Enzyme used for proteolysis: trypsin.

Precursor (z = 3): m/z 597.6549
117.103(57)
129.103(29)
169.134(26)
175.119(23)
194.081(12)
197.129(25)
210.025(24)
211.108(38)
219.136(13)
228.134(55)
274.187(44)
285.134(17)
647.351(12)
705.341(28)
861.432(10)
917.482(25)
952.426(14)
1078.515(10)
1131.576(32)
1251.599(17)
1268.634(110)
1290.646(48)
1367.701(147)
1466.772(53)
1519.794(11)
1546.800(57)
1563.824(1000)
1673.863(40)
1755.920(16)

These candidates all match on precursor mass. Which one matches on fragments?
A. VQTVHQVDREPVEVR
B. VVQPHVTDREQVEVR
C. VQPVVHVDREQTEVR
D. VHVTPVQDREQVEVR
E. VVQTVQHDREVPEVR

Pick C, VQPVVHVDREQTEVR. Matched b and y ions stand at 4 for A, 4 for B, 9 for C, 2 for D and 2 for E.

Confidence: secure, 99%
Peak assignments: 175.12 (y1), 274.19 (y2), 917.48 (y7), 1131.58 (y9), 1268.63 (y10), 1367.70 (y11), 1466.77 (y12), 1563.82 (y13), 228.13 (b2), 1251.60 (y10-NH3), 1546.80 (y13-NH3), 1673.86 (y14-H2O), 211.11 (b2-NH3), 169.13 (int. PV-CO), 197.13 (int. PV), 647.35 (int. PVVHVD)